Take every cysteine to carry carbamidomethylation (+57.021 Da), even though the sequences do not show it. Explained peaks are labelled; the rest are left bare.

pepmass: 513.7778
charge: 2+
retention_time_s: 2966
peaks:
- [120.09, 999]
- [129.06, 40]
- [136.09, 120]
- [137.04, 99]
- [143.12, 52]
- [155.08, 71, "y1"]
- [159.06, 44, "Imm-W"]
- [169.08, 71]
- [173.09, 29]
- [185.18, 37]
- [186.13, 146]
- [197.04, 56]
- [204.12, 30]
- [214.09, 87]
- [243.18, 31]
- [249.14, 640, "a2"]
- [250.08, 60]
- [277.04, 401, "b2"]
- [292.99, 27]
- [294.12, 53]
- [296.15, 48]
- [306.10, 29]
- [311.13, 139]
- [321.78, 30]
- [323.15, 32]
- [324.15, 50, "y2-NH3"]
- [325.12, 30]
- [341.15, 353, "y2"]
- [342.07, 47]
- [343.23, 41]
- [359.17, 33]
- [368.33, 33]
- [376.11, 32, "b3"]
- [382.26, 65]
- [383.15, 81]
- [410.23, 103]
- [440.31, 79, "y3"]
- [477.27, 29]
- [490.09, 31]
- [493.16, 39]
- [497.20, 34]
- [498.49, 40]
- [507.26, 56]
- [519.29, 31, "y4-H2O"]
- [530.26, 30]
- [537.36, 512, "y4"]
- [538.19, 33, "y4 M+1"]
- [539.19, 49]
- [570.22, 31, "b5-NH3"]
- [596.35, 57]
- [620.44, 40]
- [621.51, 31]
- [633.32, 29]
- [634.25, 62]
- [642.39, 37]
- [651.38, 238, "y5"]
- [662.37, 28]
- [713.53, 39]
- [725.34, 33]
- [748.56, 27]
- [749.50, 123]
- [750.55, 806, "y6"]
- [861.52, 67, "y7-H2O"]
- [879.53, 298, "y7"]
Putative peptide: FEVNPVWK[+8.0142], probability 99%
Calculated mass: 1025.5426 Da; Precursor error: -1.5 ppm; Bond coverage: 7 of 7; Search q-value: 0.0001; From protein: CTP synthase 1 (CTPS1, P17812); Order taken from the database: none

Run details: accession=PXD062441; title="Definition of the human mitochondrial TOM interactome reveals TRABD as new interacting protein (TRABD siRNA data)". The specimen is from Homo sapiens. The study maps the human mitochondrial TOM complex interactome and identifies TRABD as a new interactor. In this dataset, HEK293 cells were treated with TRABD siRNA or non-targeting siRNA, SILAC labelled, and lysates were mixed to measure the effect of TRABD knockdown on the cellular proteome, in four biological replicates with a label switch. Recorded for this sample: strain: HEK293 Flp-In T-REx; material: whole cell lysate; medium: SILAC DMEM high glucose with 10% dialyzed FBS; time: 72 h after siRNA transfection; silac mix: TRABD siRNA versus non-targeting siRNA. The proteins were cleaved with trypsin. The instrument in this experiment was Orbitrap Ascend; ions were fragmented by HCD. Fragment masses are of low resolution, good to about 0.5 m/z.